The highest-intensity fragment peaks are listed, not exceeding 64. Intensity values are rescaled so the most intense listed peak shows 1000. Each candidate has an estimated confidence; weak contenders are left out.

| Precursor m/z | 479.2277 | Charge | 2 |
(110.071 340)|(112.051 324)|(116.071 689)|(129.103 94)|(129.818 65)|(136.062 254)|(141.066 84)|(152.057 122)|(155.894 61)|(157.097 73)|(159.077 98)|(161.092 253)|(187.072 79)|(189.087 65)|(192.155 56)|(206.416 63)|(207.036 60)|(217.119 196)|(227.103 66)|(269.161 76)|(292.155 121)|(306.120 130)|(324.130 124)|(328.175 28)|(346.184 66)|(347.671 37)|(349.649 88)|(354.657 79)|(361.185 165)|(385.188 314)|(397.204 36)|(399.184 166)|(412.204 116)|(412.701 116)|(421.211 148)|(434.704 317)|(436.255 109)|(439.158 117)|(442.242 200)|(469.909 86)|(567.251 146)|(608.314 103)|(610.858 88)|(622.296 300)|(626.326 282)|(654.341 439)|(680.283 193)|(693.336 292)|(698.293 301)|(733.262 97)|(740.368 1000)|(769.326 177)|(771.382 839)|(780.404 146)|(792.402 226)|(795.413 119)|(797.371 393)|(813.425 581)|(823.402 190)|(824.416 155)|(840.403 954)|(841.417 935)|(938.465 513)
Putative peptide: GEHDKMVAA (0.99)
PTMs: none
Bond coverage: 7 of 8
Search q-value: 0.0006
Source protein: SH3KBP1-binding protein 1 (SHKBP1, Q8TBC3)
Neutral mass: 956.441 Da
Order not fixed by the main ion series: G1-E2
Interpreted peaks: [(110.071, "Imm-H"), (159.077, "a_2"), (161.092, "y_2"), (187.072, "b_2"), (306.120, "b_3-18"), (324.130, "b_3"), (349.649, "b_6^2"), (399.184, "b_7^2"), (434.704, "b_8^2"), (439.158, "b_4"), (567.251, "b_5"), (680.283, "b_6-18"), (698.293, "b_6"), (771.382, "y_7")]

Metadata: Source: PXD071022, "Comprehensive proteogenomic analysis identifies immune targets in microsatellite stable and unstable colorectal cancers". This sample is of Homo sapiens origin. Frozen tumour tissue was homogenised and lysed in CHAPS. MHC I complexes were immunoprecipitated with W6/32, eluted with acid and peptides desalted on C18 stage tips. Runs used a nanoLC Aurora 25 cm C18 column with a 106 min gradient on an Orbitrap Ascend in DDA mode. Experimental condition: material: primary tumor tissue (large intestine); clinical group: colorectal adenocarcinoma; extract: HLA class I peptides (W6/32 immunoprecipitation). Prep note: protease digestion skipped. Measurements were performed with Orbitrap Ascend as the instrument.